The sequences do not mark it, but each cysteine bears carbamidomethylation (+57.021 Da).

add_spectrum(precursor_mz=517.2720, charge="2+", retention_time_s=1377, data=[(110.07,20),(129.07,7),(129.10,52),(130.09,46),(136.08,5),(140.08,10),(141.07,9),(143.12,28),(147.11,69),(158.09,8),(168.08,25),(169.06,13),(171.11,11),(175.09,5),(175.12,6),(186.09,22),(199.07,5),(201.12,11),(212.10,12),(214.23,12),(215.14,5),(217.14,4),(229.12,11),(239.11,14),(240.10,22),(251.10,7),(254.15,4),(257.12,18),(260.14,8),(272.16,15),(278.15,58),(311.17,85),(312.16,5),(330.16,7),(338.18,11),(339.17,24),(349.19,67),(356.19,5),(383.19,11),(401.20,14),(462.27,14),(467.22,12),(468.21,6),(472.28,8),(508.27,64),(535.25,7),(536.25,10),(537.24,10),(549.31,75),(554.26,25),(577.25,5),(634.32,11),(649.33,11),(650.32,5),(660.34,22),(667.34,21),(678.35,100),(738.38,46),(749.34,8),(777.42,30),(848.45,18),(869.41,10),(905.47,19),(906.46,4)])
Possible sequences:
* QGAVESIAMK (confidence 99%)
Modified residues: none; Molecular formula: C43H76N12O15S; Theoretical neutral mass: 1032.5274 Da; Matched intensity: 79%; Specificity: one end was not made by the enzyme; Stretches of unproven order: none
What each peak is:
mz,ion
129.07,GA internal
129.10,y_1-H2O
130.09,y_1-NH3
143.12,AV-CO internal
147.11,y_1
158.09,a_2
168.08,b_2-H2O
169.06,b_2-NH3
171.11,AV internal
186.09,b_2
201.12,SI internal
229.12,VE internal
239.11,b_3-H2O
240.10,b_3-NH3
254.15,SIA-H2O internal
257.12,b_3
260.14,y_2-H2O
272.16,SIA internal
278.15,y_2
330.16,ESI internal
338.18,b_4-H2O
339.17,b_4-NH3
349.19,y_3
356.19,b_4
401.20,ESIA internal
462.27,y_4
467.22,b_5-H2O
468.21,b_5-NH3
508.27,precursor-H2O^2
549.31,y_5
554.26,b_6-H2O
660.34,y_6-H2O
667.34,b_7-H2O
678.35,y_6
738.38,b_8-H2O
777.42,y_7
848.45,y_8
869.41,b_9-H2O
905.47,y_9

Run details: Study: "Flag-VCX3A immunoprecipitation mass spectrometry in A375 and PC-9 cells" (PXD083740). The sample was taken from Homo sapiens. Nuclear extracts by sequential fractionation, anti-Flag immunoprecipitation with Protein A/G beads, acid elution, trypsin digestion; label-free DDA LC-MS/MS on Q Exactive HF Orbitrap. The sample: material: nuclear extract; genotype: doxycycline-inducible 3xFlag-VCX3A; extract: anti-Flag immunoprecipitate. Cleaved with trypsin. Setup: Q Exactive HF, HCD.